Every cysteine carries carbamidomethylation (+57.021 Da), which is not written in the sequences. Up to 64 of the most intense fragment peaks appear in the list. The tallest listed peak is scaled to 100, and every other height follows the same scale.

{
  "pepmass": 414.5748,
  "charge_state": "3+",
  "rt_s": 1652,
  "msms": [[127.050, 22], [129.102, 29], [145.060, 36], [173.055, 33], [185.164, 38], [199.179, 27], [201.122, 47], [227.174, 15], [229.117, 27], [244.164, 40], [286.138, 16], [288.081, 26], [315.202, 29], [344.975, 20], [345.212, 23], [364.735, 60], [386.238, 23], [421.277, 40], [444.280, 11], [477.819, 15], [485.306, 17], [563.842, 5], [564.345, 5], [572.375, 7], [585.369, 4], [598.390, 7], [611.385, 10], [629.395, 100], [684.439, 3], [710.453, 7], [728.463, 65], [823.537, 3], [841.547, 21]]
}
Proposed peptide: DGDILVGKVTPK
Estimated confidence: almost certain
Precursor error: -0.1 ppm; Explained intensity: 87%; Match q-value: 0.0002; Observed mass: 1240.703 Da; Stretches of unproven order: P11-K12
Fragment annotation:
  129.102 y1-H2O
  145.060 a2
  173.055 b2
  199.179 int. IL-CO
  201.122 int. VT
  227.174 int. IL
  229.117 int. DI
  244.164 y2
  286.138 int. GDI
  288.081 b3
  315.202 y6++
  345.212 y3
  364.735 y7++
  386.238 int. GKVT
  421.277 y8++
  444.280 y4
  477.819 y9++
  563.842 y11++
  564.345 y11++ iso1
  572.375 y5
  611.385 y6-H2O
  629.395 y6
  710.453 y7-H2O
  728.463 y7
  823.537 y8-H2O
  841.547 y8

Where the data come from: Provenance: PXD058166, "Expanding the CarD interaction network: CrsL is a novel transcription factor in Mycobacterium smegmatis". The sample was prepared from Mycolicibacterium smegmatis. The sample: material: cells; genotype: CarD-FLAG; treatment: anhydrotetracycline induction; dose: 1 ng/mL anhydrotetracycline; time: stationary phase (24 h); medium: Middlebrook 7H9 with 0.2% glycerol and 0.05% Tween 80; extract: anti-FLAG immunoprecipitation eluate. The protease used was trypsin. Tandem mass spectra were obtained on Orbitrap Fusion Lumos by means of HCD fragmentation.